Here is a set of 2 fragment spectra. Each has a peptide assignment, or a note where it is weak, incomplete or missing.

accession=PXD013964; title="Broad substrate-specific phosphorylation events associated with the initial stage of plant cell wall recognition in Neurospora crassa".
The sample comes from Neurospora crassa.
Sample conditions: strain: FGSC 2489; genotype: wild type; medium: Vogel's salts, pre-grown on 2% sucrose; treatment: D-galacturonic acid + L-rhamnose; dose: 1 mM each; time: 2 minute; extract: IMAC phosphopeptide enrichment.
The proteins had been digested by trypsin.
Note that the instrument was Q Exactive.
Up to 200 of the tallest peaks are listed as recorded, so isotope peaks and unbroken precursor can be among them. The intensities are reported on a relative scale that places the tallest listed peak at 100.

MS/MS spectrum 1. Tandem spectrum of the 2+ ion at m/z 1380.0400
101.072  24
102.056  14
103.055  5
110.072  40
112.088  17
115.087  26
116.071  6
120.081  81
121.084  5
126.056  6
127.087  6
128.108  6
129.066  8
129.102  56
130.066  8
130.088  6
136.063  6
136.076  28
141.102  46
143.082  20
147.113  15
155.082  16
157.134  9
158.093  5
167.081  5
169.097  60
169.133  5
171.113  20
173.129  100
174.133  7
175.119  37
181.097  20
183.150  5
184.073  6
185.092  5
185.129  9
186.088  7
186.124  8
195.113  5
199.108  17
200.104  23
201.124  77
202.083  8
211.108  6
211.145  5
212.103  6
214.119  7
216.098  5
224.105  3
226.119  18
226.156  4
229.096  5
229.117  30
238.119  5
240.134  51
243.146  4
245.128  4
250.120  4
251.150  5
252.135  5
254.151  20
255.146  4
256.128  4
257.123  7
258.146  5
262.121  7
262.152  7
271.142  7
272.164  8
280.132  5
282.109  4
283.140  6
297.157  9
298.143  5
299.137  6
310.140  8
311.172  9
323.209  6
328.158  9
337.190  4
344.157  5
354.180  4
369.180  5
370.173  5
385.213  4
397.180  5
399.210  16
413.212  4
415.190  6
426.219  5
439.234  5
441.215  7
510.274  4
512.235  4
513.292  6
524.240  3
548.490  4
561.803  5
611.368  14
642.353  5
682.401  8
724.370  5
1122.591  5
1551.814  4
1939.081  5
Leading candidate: no reliable match
Observed mass: 2758.065 Da

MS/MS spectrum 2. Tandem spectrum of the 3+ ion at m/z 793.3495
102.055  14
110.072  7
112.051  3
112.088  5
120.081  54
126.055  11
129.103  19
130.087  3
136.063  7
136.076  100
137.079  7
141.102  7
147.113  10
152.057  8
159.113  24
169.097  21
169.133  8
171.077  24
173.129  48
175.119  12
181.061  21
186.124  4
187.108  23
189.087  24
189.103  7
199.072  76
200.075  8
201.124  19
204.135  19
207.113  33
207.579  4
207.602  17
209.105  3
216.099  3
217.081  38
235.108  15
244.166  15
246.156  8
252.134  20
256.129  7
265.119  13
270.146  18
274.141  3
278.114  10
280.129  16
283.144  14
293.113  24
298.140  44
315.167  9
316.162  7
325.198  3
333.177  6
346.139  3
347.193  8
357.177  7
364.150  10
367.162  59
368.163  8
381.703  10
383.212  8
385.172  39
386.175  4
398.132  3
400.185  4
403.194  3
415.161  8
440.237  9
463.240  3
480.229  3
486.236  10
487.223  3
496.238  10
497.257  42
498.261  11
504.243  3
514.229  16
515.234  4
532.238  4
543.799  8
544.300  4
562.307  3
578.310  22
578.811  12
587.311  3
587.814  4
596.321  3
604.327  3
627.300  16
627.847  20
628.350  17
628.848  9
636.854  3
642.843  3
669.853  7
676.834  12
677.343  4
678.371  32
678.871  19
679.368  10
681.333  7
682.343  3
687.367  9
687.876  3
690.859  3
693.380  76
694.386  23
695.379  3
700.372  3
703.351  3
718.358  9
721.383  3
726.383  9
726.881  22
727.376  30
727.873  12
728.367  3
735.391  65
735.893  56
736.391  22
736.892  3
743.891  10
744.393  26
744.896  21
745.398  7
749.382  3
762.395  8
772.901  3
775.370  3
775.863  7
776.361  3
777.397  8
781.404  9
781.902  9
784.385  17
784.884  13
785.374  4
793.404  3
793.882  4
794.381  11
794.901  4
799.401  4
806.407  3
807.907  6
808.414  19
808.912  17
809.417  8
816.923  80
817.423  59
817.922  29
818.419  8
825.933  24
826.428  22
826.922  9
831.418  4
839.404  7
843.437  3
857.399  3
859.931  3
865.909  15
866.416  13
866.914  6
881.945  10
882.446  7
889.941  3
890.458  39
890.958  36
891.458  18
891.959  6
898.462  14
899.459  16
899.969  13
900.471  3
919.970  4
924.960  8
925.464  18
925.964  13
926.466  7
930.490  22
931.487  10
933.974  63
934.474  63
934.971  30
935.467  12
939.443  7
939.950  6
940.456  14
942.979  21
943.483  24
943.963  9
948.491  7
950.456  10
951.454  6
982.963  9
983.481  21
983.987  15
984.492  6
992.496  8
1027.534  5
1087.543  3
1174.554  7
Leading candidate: ESVSFYNTVS[Phospho]RPAS[Phospho]PVGGHRA
Confidence: 0.75
Also possible: ESVS[Phospho]FYNTVSRPAS[Phospho]PVGGHRA 0.10; ESVSFY[Phospho]NTVSRPAS[Phospho]PVGGHRA 0.05
The fragments leave the site open.
Organism: Neurospora crassa
Observed mass: 2377.027 Da
Annotated peaks for the first candidate: 136.08 is imm Y, 693.38 is y7, 199.07 is b2-18, 120.08 is imm F, 298.14 is b3-18, 497.26 is y5, 385.17 is b4-18, 217.08 is b2, 189.09 is a2, 694.39 is y7 13C, 930.49 is y10-98, 784.39 is y15-98^2, 627.30 is y12-98^2, 865.91 is y16-98^2, 102.06 is a1, 866.42 is y16-98^2 13C, 784.88 is y15-98^2 13C, 676.83 is y13-98^2, 498.26 is y5 13C, 931.49 is y10-98 13C, 381.70 is y8-98^2, 315.17 is internal-NTV, 982.96 is y18-98^2, 440.24 is y4, 543.80 is y11-98^2, 347.19 is y7^2, 383.21 is y3, 762.40 is y8-98, 246.16 is y2, 200.08 is b2-18 13C, 256.13 is internal-SVS-18, 137.08 is imm Y 13C, 939.44 is y17-98^2, 110.07 is imm H, 866.91 is y16-98^2 13C2, 939.95 is y17-98^2 13C, 112.09 is imm R-17, 544.30 is y11-98^2 13C, 386.18 is b4-18 13C, 532.24 is b5-18, 274.14 is internal-SVS, 480.23 is y5-17, 596.32 is y6, 604.33 is internal-PVGGHR, 325.20 is internal-RPA